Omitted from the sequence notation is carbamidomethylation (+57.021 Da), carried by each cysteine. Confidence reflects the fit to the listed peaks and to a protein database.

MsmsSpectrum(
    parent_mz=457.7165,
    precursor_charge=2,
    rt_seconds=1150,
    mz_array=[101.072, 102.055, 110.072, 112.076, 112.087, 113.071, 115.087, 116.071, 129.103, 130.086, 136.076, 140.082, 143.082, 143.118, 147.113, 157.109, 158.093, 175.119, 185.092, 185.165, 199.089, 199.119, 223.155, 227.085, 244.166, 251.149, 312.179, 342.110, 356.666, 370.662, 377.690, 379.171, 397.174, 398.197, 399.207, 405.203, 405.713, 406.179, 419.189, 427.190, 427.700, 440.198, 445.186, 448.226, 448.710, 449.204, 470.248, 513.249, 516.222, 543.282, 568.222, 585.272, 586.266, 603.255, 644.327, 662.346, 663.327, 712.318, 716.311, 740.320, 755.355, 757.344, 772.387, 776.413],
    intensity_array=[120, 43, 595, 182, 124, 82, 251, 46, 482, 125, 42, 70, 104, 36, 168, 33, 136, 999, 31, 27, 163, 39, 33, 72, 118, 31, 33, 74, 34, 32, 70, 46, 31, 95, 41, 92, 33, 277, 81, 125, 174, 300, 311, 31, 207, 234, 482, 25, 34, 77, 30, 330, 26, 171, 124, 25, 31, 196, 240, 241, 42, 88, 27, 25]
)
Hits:
* [+42.0106]-RMDASHR (favoured)
Measured neutral mass: 913.418 Da
Peaks accounted for: 110.072 immonium H; 112.087 immonium R-NH3; 157.109 y1-H2O; 158.093 y1-NH3; 175.119 y1; 199.119 b1; 312.179 y2; 370.662 b6^2; 399.207 y3; 445.186 b3; 448.710 p-H2O^2; 449.204 p-NH3^2; 470.248 y4; 516.222 b4; 585.272 y5; 603.255 b5; 712.318 a6; 716.311 y6; 740.320 b6

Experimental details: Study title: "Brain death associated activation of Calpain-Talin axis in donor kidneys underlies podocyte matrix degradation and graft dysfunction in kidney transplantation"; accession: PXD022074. Organism(s): Homo sapiens. The digestion used trypsin. Mass spectrometer: Q Exactive HF.